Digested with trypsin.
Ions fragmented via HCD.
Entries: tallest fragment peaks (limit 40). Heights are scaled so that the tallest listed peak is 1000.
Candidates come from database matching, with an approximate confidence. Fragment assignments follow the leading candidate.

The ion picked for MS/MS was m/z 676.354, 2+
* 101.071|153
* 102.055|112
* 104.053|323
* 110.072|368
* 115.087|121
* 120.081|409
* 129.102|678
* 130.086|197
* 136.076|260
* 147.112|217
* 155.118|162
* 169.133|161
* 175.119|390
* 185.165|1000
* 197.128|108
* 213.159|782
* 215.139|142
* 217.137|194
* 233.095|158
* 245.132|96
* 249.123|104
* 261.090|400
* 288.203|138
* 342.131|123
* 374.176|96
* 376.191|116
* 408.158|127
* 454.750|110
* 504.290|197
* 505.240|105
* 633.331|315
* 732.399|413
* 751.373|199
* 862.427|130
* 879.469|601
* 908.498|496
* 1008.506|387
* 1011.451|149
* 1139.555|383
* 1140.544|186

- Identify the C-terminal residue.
  Lysine [K].

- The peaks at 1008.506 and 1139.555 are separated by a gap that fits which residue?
  The difference is 131.049, which corresponds to methionine (M), residue mass 131.040.

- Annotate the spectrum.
  147.112: y1 +K
504.290: y4 +NSR
633.331: y5 +E
732.399: y6 +V
879.469: y7 +F
1008.506: y8 +E
1139.555: y9 +M
213.159: b2 +VL
129.102: y1-H2O
130.086: y1-NH3
185.165: a2
217.137: internal LM-CO
233.095: internal ME-CO
245.132: internal LM
261.090: internal ME
374.176: internal LME
408.158: internal MEF
102.055: immonium E
104.053: immonium M
120.081: immonium F

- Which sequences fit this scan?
  VLMEFVENSRK - 0.99